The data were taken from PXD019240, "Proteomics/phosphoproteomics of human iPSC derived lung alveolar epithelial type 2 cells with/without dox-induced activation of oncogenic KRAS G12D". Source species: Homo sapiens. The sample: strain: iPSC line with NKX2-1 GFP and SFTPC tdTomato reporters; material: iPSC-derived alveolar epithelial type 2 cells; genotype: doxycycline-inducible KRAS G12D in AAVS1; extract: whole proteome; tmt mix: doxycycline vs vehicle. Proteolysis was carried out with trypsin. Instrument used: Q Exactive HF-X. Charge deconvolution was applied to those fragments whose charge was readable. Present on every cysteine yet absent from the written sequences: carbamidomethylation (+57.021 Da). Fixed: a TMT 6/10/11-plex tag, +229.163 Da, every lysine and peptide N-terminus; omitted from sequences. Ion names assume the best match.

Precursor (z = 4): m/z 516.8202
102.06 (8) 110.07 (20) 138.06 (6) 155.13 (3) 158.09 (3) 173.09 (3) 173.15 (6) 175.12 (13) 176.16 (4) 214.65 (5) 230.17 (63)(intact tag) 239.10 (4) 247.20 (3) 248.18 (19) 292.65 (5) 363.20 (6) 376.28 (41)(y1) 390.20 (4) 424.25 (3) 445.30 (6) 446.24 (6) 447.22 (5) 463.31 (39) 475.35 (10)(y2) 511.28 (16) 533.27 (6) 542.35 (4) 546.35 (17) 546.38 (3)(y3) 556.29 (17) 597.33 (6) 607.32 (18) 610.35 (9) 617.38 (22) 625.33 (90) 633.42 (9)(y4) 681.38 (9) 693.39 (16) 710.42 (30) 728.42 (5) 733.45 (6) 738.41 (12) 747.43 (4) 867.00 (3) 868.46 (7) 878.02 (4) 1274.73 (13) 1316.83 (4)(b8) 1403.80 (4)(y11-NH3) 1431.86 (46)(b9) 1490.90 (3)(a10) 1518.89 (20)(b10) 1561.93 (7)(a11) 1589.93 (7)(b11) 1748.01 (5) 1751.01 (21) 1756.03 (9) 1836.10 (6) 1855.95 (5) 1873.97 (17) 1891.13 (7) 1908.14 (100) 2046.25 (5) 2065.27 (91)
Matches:
1. GKGKGGSGDSAVK (prob. 90%)
Modified residues: only the fixed ones
Chemical formula: C78[13C]16H162N20[15N]4O26
Intensity explained: 22%
Cleavages seen: 5 of 12
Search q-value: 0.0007
Source protein: Eukaryotic translation initiation factor 3 subunit H (EIF3H, O15372)
Protein positions: 25-37
Protein's organism: Homo sapiens
Neutral mass: 2063.252 Da
Residues whose order the peaks leave open: G1-G8